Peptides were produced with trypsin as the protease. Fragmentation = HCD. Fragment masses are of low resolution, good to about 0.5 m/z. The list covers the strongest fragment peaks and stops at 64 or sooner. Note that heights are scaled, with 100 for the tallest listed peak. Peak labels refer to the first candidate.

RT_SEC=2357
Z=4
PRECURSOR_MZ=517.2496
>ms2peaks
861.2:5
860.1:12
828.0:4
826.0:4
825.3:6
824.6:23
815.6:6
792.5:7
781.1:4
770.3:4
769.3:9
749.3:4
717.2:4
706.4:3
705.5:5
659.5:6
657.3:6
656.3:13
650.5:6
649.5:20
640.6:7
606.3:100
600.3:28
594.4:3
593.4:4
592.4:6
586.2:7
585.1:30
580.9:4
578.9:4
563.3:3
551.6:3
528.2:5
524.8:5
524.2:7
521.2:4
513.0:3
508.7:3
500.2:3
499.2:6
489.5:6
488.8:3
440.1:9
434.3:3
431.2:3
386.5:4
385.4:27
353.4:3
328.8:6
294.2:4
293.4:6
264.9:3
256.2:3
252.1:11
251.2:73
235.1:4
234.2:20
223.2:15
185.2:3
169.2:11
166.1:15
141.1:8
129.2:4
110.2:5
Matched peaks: none made
Top hit: none found
Observed mass: 2064.969 Da